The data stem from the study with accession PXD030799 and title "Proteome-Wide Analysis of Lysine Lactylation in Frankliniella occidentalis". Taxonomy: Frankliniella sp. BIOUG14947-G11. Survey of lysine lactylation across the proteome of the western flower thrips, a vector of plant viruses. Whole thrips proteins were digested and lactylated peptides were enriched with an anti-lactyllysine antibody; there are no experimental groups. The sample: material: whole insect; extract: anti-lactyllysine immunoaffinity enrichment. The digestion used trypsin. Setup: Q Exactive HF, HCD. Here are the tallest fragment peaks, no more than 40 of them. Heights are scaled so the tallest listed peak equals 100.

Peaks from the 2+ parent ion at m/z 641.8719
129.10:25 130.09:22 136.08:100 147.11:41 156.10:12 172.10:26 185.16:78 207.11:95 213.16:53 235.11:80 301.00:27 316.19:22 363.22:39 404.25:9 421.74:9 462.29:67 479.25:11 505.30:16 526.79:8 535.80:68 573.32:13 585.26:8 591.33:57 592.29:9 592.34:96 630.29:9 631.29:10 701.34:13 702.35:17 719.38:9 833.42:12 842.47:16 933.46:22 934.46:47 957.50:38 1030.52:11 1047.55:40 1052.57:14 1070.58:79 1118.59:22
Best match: VILDK(lac)HTGTVK, probability 90%
Modified residues: lactylation on K5
Calculated mass: 1281.7293 Da
Cleavages seen: 7 of 10
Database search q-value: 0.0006
Source protein: Apolipophorins (LOC113210405, A0A9C6UD72)
Location: 1174-1184
Order not shown by the fragments: K5-H6, G8-V10
Peak annotations: 592.34 (y10^2) | 1070.58 (y9) | 185.16 (a2) | 535.80 (y9^2) | 213.16 (b2) | 147.11 (y1) | 957.50 (y8) | 129.10 (y1-H2O) | 130.09 (y1-NH3) | 842.47 (y7) | 505.30 (y5) | 1052.57 (y9-H2O) | 479.25 (y8^2) | 421.74 (y7^2) | 404.25 (y4) | 526.79 (y9-H2O^2)